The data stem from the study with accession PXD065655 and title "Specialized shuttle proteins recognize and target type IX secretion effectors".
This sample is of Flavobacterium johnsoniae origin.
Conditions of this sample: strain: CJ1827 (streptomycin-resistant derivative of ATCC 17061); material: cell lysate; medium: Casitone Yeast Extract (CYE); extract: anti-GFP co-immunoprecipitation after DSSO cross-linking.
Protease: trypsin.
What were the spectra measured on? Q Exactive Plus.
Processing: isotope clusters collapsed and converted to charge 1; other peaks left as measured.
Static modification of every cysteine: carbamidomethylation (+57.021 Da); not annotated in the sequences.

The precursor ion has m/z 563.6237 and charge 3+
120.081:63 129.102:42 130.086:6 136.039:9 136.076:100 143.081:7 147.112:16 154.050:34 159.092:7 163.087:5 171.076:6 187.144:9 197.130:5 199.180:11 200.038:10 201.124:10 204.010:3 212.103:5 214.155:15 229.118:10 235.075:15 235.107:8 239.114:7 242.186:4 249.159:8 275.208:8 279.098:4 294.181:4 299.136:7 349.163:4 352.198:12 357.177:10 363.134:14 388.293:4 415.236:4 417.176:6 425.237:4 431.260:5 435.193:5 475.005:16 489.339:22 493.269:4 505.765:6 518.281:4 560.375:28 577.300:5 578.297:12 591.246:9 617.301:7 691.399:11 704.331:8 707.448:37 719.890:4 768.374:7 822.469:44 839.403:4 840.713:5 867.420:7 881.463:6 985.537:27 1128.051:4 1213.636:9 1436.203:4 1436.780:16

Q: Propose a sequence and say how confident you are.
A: SM[Oxidation]QIDLYDFATLKK
Confidence: almost certain, 99%

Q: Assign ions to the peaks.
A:
147.112,y1
275.208,y2
388.293,y3
489.339,y4
560.375,y5
707.448,y6
822.469,y7
985.537,y8
493.269,y8^2+
1213.636,y10
235.075,b2
363.134,b3
591.246,b5
704.331,b6
129.102,y1-H2O
130.086,y1-NH3
1436.780,y12-H2O
171.076,b2-CH4SO
299.136,b3-CH4SO
201.124,int. ID-CO
229.118,int. ID
242.186,int. LK
279.098,int. YD
357.177,int. QID
120.081,F immonium
136.076,Y immonium

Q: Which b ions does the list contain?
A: b2, b3, b5 and b6.

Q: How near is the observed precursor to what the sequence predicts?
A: Error in ppm: +0.1 (calculated m/z 563.6236).

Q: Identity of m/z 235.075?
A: The peak at m/z 235.075 is assigned to b2, which represents the first 2 residues (SM), charge 1+.